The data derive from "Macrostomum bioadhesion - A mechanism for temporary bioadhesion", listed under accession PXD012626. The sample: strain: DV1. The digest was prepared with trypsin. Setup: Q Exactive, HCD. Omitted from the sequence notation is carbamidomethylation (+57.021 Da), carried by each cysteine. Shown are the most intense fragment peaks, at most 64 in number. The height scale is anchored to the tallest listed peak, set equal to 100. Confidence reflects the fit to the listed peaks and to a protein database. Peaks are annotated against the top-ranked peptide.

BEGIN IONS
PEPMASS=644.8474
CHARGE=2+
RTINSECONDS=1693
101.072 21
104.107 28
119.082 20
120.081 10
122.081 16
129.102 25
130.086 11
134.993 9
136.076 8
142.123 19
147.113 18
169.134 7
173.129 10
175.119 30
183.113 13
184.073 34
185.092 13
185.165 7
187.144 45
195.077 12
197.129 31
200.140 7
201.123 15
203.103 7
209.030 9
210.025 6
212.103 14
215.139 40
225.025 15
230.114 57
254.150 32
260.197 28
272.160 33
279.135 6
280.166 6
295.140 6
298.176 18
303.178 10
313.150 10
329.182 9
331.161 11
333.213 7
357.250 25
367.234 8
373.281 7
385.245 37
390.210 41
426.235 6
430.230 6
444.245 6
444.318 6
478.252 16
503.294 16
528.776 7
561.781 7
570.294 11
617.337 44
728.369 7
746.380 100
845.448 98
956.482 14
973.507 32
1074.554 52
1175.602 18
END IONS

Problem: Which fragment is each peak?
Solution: 175.119: y(1) +R, 303.178: y(2) +Q, 390.210: y(3) +S, 503.294: y(4) +L, 617.337: y(5) +N, 746.380: y(6) +E, 845.448: y(7) +V, 973.507: y(8) +Q, 1074.554: y(9) +T, 1175.602: y(10) +T, 215.139: b(2) +IT, 444.245: b(4) +TQ, 728.369: y(6)-18, 956.482: y(8)-17, 478.252: y(8)-18(2+), 528.776: y(9)-18(2+), 197.129: b(2)-18, 298.176: b(3)-18, 426.235: b(4)-18, 187.144: a(2), 173.129: int(LS-28), 183.113: int(LS-18), 185.092: int(TT-18), 201.123: int(LS), 203.103: int(TT), 212.103: int(TQ-18), 230.114: int(TQ), 313.150: int(TTQ-18), 329.182: int(TQV), 331.161: int(TTQ), 430.230: int(TTQV), 101.072: imm(Q)

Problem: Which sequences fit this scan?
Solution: ITTQVENLSQR
ID confidence: confident
Other candidates: none